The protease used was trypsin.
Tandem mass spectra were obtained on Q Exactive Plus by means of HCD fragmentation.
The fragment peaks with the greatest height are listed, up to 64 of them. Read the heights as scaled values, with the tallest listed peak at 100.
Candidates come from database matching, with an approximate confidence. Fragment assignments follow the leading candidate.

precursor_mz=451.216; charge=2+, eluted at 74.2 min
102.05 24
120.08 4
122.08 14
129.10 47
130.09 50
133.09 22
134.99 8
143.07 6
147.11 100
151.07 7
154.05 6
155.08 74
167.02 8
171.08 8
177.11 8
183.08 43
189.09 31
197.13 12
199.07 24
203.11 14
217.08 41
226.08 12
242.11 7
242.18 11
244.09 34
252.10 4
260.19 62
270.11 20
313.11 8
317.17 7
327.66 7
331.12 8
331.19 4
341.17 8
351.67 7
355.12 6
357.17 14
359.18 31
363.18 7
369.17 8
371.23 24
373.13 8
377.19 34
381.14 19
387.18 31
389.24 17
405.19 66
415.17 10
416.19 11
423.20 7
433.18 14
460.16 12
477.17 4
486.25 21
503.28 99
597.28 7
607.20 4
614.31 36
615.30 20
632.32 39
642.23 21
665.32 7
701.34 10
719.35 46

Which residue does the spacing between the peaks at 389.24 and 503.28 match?
With a residue mass of 114.04, asparagine (N) matches the gap of 114.04.

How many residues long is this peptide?
It contains 8 residues.

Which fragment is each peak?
[(147.11, "y1"), (503.28, "y4"), (155.08, "a2"), (260.19, "y2"), (130.09, "y1-NH3"), (129.10, "y1-H2O"), (719.35, "y6"), (183.08, "b2"), (217.08, "int(SE)"), (632.32, "y5"), (614.31, "y5-H2O"), (244.09, "int(EN)"), (189.09, "int(SE-CO)"), (371.23, "y3-H2O"), (199.07, "int(SE-H2O)"), (102.05, "imm E"), (642.23, "b6"), (486.25, "y4-NH3"), (270.11, "b3"), (381.14, "b4-H2O"), (389.24, "y3"), (357.17, "int(NEL)"), (226.08, "int(EN-H2O)"), (460.16, "int(SENE)"), (242.18, "y2-H2O"), (701.34, "y6-H2O"), (373.13, "int(ENE)"), (331.12, "int(SEN)"), (313.11, "int(SEN-H2O)"), (242.11, "a3"), (351.67, "y6-NH3^2+"), (355.12, "int(ENE-H2O)"), (252.10, "b3-H2O")]

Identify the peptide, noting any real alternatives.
{"[Gln->pyro-Glu]-QASENELK": "99%"}

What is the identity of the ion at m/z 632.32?
The annotation at m/z 632.32 is y5, which stands for the last 5 residues (ENELK), charge 1+.

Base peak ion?
m/z 147.11 is y1: the last residue (K), charge 1+.